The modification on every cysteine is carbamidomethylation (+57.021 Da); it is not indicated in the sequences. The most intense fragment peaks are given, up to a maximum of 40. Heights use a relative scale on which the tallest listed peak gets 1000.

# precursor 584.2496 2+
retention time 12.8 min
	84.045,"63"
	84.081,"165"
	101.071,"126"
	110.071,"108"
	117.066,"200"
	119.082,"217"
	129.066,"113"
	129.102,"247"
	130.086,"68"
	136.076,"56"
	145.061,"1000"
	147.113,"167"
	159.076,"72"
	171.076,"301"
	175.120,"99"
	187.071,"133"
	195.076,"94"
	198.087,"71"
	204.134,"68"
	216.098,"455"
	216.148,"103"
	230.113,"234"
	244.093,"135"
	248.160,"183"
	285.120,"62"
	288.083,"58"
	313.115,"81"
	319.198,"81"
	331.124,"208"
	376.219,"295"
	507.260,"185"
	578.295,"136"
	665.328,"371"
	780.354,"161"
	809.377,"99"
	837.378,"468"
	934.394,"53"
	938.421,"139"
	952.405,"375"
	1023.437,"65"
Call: SGADGDSAMGATK
Match confidence: 99%
Formula: C44H74N14O21S
Calculated mass: 1166.4874 Da
Precursor mass error: -2.3 ppm
Matched intensity: 81%
Bond coverage: 11 of 12
Labelled peaks:
	84.045,"63" <none>
	84.081,"165" <immonium K-NH3>
	101.071,"126" <GA-CO internal>
	110.071,"108" <none>
	117.066,"200" <a2>
	119.082,"217" <none>
	129.066,"113" <GA internal>
	129.102,"247" <y1-H2O>
	130.086,"68" <y1-NH3>
	136.076,"56" <none>
	145.061,"1000" <b2>
	147.113,"167" <y1>
	159.076,"72" <SA internal>
	171.076,"301" <none>
	175.120,"99" <none>
	187.071,"133" <AD internal>
	195.076,"94" <none>
	198.087,"71" <b3-H2O>
	204.134,"68" <none>
	216.098,"455" <b3>
	216.148,"103" <none>
	230.113,"234" <GAT internal>
	244.093,"135" <GAD internal>
	248.160,"183" <y2>
	285.120,"62" <none>
	288.083,"58" <DGD internal>
	313.115,"81" <b4-H2O>
	319.198,"81" <y3>
	331.124,"208" <b4>
	376.219,"295" <y4>
	507.260,"185" <y5>
	578.295,"136" <y6>
	665.328,"371" <y7>
	780.354,"161" <y8>
	809.377,"99" <none>
	837.378,"468" <y9>
	934.394,"53" <y10-H2O>
	938.421,"139" <none>
	952.405,"375" <y10>
	1023.437,"65" <y11>

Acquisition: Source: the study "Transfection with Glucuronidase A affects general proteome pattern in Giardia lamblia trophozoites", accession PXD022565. Species sampled: Giardia duodenalis assemblage B. The proteins underwent trypsin digestion. Spectra were acquired by HCD fragmentation; the instrument was Q Exactive HF.